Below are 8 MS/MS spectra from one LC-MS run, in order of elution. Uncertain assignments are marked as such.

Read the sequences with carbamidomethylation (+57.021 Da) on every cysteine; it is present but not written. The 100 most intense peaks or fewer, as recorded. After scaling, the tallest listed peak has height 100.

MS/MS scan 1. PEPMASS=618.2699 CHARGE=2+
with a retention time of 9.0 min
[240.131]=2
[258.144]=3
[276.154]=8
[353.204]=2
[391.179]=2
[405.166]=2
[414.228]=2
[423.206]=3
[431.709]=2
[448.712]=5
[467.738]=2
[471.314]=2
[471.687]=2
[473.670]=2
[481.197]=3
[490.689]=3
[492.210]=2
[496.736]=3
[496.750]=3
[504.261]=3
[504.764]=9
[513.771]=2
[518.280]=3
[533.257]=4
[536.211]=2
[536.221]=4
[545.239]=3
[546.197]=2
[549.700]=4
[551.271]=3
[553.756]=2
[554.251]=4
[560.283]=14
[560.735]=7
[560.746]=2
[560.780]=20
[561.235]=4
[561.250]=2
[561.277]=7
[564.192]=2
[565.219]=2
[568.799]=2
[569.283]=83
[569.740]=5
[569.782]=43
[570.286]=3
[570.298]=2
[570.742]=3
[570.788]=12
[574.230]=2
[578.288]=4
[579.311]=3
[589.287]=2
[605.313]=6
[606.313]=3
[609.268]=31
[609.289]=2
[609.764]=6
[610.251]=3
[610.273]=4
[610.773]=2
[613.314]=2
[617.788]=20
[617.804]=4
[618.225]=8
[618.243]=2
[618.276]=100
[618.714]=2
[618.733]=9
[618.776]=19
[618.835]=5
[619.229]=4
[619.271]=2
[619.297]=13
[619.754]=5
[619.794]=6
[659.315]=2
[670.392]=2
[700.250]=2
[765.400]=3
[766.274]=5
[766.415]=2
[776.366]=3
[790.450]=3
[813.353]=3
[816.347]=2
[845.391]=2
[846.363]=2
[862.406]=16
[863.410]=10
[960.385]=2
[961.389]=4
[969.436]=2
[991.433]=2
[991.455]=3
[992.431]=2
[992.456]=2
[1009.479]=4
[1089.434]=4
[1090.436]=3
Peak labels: 276.154 (y2 +EK), 391.179 (y3 +D), 533.257 (y5 +AA), 700.250 (y6 +S[Phospho]), 813.353 (y7 +L), 969.436 (y8 +R), 553.756 (y9(2+) +H), 423.206 (b3 +EHR), 960.385 (b8), 1089.434 (b9 +E), 258.144 (y2-18), 504.764 (y9-98(2+)), 545.239 (y9-17(2+)), 518.280 (b4-18), 605.313 (b5-98), 862.406 (b8-98), 431.709 (b8-98(2+)), 471.687 (b8-18(2+)), 991.455 (b9-98), 536.221 (b9-18(2+)), 569.283 (precursor-98(2+)), 609.268 (precursor-18(2+)), 618.276 (precursor(2+)), 569.782 (precursor-98(2+) 13C), 570.286 (precursor-98(2+) 13C2), 606.313 (b5-98 13C), 618.776 (precursor(2+) 13C), 863.410 (b8-98 13C), 992.456 (b9-98 13C), 1090.436 (b9 13C)
Possible identities:
- EHRLS[Phospho]AADEK (confident)
Calculated mass: 1234.5343 Da | Precursor error: -7.3 ppm | Cleavages seen: 8 of 9 | Source protein: Transport and Golgi organization protein 1 homolog (MIA3, Q5JRA6) | Order taken from the database: none

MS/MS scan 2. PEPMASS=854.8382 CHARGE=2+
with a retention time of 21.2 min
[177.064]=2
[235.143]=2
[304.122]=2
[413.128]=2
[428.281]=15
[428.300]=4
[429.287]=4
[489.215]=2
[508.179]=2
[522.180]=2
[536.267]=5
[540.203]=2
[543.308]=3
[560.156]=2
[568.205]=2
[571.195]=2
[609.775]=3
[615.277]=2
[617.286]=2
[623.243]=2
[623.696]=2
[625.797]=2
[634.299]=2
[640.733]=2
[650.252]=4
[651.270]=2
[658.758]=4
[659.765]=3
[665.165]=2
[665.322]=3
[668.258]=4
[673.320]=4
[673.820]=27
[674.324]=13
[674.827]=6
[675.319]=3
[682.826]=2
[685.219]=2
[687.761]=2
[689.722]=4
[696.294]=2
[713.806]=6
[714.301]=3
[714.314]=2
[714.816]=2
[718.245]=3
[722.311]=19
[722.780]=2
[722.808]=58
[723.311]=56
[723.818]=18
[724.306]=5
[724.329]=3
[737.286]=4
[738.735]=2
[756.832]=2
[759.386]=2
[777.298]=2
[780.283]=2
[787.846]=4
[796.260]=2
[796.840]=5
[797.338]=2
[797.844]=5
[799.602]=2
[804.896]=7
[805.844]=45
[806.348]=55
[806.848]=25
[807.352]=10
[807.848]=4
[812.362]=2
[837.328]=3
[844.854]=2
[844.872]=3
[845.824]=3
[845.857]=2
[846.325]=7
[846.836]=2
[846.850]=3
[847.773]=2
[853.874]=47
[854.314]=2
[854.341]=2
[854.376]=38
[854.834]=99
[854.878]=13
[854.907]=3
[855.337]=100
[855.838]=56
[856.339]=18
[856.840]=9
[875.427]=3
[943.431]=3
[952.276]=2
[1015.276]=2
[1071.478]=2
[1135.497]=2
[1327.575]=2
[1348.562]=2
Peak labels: 428.281 (y4), 543.308 (y5 +D), 759.386 (y7 +SE), 540.203 (b5), 668.258 (b6 +Q), 689.722 (b12(2+)), 943.431 (y9-98), 1071.478 (y10-98), 615.277 (y12-98(2+)), 777.298 (y14-18(2+)), 522.180 (b5-18), 650.252 (b6-18), 737.286 (b7-98), 640.733 (b12-98(2+)), 805.844 (precursor-98(2+)), 845.824 (precursor-18(2+)), 846.325 (precursor-17(2+)), 854.834 (precursor(2+)), 429.287 (y4 13C), 806.348 (precursor-98(2+) 13C), 806.848 (precursor-98(2+) 13C2), 807.352 (precursor-98(2+) 13C3), 855.337 (precursor(2+) 13C), 855.838 (precursor(2+) 13C2), 856.339 (precursor(2+) 13C3)
Possible identities:
- HEDGTQS[Phospho]DSEDPLAK (confident)
Calculated mass: 1707.6625 Da | Precursor error: -0.4 ppm | Cleavages seen: 6 of 14 | Source protein: Centrosomal protein of 170 kDa protein B (CEP170B, Q9Y4F5) | Order taken from the database: H1-T5, S7-D8, S9-E10, L13-K15

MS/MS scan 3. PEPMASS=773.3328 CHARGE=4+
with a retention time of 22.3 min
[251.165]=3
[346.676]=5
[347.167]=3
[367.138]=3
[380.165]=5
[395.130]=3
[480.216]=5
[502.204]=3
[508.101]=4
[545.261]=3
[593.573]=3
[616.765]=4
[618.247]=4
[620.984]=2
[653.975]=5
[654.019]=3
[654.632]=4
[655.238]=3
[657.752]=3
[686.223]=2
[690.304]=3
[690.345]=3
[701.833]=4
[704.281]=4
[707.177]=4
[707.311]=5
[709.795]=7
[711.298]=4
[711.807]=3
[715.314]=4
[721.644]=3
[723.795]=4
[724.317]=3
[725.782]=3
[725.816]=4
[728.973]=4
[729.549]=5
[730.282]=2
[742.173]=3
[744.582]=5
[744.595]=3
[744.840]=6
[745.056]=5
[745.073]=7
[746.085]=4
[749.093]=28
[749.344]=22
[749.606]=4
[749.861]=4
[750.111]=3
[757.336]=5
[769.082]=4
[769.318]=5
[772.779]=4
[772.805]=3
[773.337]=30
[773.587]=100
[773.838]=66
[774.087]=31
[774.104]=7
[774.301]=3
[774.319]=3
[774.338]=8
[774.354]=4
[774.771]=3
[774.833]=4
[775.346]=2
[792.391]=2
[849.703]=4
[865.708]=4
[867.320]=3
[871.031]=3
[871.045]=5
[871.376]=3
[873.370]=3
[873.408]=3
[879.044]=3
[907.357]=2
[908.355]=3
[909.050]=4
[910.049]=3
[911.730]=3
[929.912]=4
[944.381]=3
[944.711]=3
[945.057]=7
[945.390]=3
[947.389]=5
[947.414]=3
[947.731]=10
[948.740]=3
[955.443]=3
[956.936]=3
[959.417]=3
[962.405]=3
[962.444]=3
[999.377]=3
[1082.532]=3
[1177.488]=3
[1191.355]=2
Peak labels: 616.765 (y10(2+)), 709.795 (y12(2+) +AD), 907.357 (y15(2+) +EHE), 728.973 (y18(3+) +ENK), 871.045 (y22(3+)), 909.050 (y23(3+) +N), 947.414 (y24(3+) +D), 480.216 (b4), 690.345 (b6 +PL), 929.912 (b16(2+)), 944.381 (b24(3+)), 962.444 (y8-98), 962.405 (y16-18(2+)), 757.336 (precursor-64(4+)), 769.082 (precursor-17(4+)), 773.337 (precursor(4+)), 773.587 (precursor(4+) 13C), 773.838 (precursor(4+) 13C2), 774.087 (precursor(4+) 13C3), 871.376 (y22(3+) 13C), 944.711 (b24(3+) 13C)
Possible identities:
- LHDNPLTDENKEHEADTANM[Oxidation]S[Phospho]DKELK (fairly confident)
Calculated mass: 3089.3285 Da | Precursor error: -8.5 ppm | Cleavages seen: 9 of 25 | Source protein: N-alpha-acetyltransferase 15, NatA auxiliary subunit (NAA15, Q9BXJ9) | Order taken from the database: L1-H2, P5-L6, T7-D8, E9-K11, E12-E14, A15-D16, T17-E24, L25-K26

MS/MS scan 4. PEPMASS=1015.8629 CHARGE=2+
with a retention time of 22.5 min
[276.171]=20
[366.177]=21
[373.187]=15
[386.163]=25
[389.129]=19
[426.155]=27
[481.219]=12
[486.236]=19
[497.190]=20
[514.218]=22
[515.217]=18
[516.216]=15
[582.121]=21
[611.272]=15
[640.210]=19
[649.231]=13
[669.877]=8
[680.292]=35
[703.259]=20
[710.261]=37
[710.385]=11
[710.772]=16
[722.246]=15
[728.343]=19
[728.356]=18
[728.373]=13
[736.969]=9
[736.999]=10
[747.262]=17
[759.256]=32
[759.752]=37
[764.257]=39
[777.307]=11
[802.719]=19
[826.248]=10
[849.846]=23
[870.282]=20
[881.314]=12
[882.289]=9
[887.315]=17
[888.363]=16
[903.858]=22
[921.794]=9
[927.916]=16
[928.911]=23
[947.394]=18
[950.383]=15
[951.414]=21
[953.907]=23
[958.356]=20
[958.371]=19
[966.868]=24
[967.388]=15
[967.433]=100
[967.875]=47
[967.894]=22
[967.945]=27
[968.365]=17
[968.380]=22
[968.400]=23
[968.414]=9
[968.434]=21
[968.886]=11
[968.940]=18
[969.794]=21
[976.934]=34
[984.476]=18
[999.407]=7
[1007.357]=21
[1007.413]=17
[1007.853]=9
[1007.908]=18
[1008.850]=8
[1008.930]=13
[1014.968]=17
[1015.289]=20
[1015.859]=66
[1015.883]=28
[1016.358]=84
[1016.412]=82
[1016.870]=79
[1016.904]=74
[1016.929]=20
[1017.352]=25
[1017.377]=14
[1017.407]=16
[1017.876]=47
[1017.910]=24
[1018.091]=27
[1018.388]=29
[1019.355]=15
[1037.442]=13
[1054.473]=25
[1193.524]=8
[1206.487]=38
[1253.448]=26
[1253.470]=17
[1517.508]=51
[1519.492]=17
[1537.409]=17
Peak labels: 649.231 (y5), 764.257 (y6 +D), 1253.448 (y10), 1517.508 (y12 +PS[Phospho]), 759.256 (y12(2+)), 386.163 (b4), 514.218 (b6 +GA), 611.272 (b7 +P), 710.261 (y12-98(2+)), 426.155 (b5-17), 497.190 (b6-17), 680.292 (b8-98), 1054.473 (b11-98), 966.868 (precursor-98(2+)), 1007.357 (precursor-17(2+)), 1015.859 (precursor(2+)), 759.752 (y12(2+) 13C), 1007.853 (precursor-17(2+) 13C), 1016.358 (precursor(2+) 13C)
Possible identities:
- QGAEGAPS[Phospho]PNYDDDDDER (fairly confident)
Calculated mass: 2029.7175 Da | Precursor error: -3.1 ppm | Cleavages seen: 6 of 17 | Source protein: E3 ubiquitin-protein ligase CBL (CBL, P22681) | Order taken from the database: Q1-E4, G5-A6, P9-D12, D14-R18

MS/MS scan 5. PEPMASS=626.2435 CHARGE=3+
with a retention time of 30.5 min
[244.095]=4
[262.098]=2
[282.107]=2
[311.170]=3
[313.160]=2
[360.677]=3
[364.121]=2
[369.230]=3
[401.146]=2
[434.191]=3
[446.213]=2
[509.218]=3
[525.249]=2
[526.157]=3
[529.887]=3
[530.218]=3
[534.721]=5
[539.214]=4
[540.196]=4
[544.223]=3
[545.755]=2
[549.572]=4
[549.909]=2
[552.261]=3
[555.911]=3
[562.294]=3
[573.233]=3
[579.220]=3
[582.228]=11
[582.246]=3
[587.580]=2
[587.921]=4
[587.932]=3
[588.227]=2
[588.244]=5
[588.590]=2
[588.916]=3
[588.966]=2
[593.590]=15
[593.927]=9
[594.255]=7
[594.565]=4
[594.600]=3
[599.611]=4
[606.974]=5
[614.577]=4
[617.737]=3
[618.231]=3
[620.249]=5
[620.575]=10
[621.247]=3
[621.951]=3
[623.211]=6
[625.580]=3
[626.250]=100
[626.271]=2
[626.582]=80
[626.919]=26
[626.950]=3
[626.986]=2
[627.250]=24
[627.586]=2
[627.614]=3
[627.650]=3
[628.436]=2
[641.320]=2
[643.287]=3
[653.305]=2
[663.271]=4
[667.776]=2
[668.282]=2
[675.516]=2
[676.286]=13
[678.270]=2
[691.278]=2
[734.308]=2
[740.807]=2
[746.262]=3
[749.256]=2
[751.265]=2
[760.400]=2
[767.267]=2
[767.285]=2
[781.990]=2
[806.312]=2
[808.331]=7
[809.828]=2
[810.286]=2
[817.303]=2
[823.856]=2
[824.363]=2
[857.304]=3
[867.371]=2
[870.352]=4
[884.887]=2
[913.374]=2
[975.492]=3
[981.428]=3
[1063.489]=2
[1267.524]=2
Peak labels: 262.098 (y2 +EN), 643.287 (y5 +FPH), 867.371 (y7 +SH), 434.191 (y7(2+)), 981.428 (y8 +N), 534.721 (y9(2+) +S), 676.286 (y11(2+) +PW), 817.303 (y13(2+) +S[Phospho]D), 526.157 (b4), 623.211 (b5 +P), 617.737 (b10(2+)), 691.278 (b11(2+) +F), 808.331 (b13(2+) +PH), 244.095 (y2-18), 667.776 (y11-17(2+)), 313.160 (b3-98), 525.249 (b5-98), 540.196 (b9-18(2+)), 823.856 (b14-98(2+)), 593.590 (precursor-98(3+)), 620.249 (precursor-18(3+)), 620.575 (precursor-17(3+)), 626.250 (precursor(3+)), 593.927 (precursor-98(3+) 13C), 626.582 (precursor(3+) 13C), 626.919 (precursor(3+) 13C2), 627.250 (precursor(3+) 13C3), 668.282 (y11-17(2+) 13C), 824.363 (b14-98(2+) 13C)
Possible identities:
- RSS[Phospho]DPWSNSHFPHEN (tentative)
- RS[Phospho]SDPWSNSHFPHEN (tentative)
Source protein: Transmembrane protein 131 (TMEM131, Q92545)

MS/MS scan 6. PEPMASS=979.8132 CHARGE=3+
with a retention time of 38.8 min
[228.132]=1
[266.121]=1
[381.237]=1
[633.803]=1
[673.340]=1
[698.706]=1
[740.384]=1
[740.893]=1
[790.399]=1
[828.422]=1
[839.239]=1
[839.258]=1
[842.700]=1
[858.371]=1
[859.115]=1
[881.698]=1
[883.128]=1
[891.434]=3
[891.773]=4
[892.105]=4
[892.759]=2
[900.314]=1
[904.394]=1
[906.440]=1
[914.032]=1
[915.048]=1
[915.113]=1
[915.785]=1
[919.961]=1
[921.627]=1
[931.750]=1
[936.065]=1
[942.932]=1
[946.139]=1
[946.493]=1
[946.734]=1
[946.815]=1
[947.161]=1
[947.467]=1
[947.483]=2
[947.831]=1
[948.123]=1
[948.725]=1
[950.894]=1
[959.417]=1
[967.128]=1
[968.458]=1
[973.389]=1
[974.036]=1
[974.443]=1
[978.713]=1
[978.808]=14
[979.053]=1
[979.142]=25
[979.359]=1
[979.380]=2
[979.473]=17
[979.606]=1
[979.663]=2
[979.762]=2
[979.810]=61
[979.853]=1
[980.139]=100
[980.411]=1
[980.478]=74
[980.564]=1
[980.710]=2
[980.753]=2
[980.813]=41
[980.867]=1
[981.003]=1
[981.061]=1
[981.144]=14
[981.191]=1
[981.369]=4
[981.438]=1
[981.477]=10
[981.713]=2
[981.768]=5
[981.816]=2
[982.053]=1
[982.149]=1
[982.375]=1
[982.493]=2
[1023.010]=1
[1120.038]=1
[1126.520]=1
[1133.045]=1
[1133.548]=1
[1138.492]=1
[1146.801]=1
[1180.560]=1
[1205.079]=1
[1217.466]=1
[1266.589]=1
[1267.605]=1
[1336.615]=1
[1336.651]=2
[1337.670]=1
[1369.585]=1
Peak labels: 1126.520 (y9), 1133.045 (y20(2+)), 1336.651 (y25(2+)), 891.434 (y25(3+)), 915.113 (y26(3+) +A), 266.121 (b3 +GHA), 673.340 (b8), 906.440 (b19(2+)), 858.371 (y14-17(2+)), 947.161 (precursor-98(3+)), 979.810 (precursor(3+)), 891.773 (y25(3+) 13C), 892.105 (y25(3+) 13C2), 980.139 (precursor(3+) 13C), 980.478 (precursor(3+) 13C2), 1133.548 (y20(2+) 13C)
Possible identities:
- GHAPPAAAPGPAPLSS[Phospho]PVREPPQLEEER (tentative)

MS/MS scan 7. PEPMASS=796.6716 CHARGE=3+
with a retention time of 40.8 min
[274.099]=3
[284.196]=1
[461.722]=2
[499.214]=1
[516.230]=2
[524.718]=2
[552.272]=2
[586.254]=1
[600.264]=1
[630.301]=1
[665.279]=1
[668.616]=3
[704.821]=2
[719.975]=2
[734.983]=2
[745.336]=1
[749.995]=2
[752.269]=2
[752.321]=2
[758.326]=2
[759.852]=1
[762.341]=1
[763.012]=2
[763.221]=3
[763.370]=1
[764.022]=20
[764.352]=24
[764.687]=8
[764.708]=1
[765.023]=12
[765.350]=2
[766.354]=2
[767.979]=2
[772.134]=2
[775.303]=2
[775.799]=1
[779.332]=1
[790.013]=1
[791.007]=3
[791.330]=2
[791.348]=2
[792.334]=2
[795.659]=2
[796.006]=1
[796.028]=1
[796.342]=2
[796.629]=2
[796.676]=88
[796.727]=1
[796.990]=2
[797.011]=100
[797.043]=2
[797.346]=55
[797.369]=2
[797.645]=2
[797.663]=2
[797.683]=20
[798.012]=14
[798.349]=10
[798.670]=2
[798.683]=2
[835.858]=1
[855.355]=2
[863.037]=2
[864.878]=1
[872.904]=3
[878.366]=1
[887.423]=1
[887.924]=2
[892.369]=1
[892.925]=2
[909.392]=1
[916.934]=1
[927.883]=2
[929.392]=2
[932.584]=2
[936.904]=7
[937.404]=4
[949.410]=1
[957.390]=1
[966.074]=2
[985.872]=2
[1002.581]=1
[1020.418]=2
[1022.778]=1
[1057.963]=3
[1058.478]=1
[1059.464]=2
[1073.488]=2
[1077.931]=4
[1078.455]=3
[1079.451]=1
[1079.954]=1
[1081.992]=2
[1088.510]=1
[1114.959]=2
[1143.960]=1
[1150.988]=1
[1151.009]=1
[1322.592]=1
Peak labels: 936.904 (y14(2+)), 1057.963 (y16(2+) +LE), 1151.009 (y18(2+) +GE), 274.099 (b3 +SGE), 516.230 (b5 +LE), 1020.418 (b16(2+)), 1077.931 (b17(2+) +D), 552.272 (y9-98(2+)), 887.924 (y14-98(2+)), 927.883 (y14-18(2+)), 1073.488 (y17-98(2+)), 764.022 (precursor-98(3+)), 791.007 (precursor-17(3+)), 796.676 (precursor(3+)), 764.352 (precursor-98(3+) 13C), 764.687 (precursor-98(3+) 13C2), 765.023 (precursor-98(3+) 13C3), 791.348 (precursor-17(3+) 13C), 797.011 (precursor(3+) 13C), 797.346 (precursor(3+) 13C2), 937.404 (y14(2+) 13C)
Possible identities:
- SGELEQEEERLS[Phospho]KEWEDSK (fairly confident)
- SGELEQEEERLSKEWEDS[Phospho]K (doubtful)
Calculated mass: 2387.0166 Da | Precursor error: -9.9 ppm | Cleavages seen: 5 of 18 | Source protein: Chromogranin-A (CHGA, P10645) | Order taken from the database: G2-E3, L4-E5, Q6-E16, S18-K19

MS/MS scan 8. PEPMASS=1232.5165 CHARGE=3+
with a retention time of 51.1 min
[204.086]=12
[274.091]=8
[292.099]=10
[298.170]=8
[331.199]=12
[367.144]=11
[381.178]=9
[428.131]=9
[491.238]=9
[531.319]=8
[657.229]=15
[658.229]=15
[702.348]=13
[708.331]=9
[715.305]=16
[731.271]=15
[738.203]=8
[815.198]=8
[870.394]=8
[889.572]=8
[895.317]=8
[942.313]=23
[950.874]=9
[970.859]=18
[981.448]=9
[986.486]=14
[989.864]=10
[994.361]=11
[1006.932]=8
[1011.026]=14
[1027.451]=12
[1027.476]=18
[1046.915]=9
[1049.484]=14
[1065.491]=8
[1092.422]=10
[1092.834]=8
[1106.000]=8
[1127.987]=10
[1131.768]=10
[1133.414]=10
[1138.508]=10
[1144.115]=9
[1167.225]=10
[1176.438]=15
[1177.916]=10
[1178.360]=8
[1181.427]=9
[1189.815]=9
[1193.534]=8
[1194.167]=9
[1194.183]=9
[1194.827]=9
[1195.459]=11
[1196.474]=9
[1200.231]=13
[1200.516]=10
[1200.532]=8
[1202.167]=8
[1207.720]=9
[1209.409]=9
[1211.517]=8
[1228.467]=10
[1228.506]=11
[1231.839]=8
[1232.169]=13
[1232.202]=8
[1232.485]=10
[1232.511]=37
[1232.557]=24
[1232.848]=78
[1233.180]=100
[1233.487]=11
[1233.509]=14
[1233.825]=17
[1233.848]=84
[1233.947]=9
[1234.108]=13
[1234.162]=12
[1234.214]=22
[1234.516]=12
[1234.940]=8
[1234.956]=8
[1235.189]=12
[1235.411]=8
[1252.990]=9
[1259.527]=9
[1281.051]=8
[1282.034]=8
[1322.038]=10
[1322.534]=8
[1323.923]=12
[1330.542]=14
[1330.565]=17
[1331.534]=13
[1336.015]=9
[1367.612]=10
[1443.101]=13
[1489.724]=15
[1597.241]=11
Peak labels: 331.199 (y3 +PSK), 531.319 (y5 +SL), 870.394 (y17(2+)), 1194.167 (y33(3+)), 715.305 (b6), 1027.476 (b9 +AQL), 1232.511 (precursor(3+)), 1232.848 (precursor(3+) 13C), 1233.180 (precursor(3+) 13C2), 1233.509 (precursor(3+) 13C3)
Possible identities:
- DPLEEMAQLSSCDS[Phospho]PDTPETDDSIEGHGASLPSK (doubtful)
- DPLEEMAQLSSCDSPDT[Phospho]PETDDSIEGHGASLPSK (doubtful)
- DPLEEMAQLSS[Phospho]CDSPDTPETDDSIEGHGASLPSK (doubtful)
- DPLEEMAQLS[Phospho]SCDSPDTPETDDSIEGHGASLPSK (doubtful)

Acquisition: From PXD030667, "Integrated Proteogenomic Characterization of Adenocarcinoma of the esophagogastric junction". Derived from Homo sapiens. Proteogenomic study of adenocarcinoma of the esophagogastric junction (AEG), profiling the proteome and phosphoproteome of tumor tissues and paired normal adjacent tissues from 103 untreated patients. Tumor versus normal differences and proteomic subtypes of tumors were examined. The protease here was trypsin. Measured on autoflex.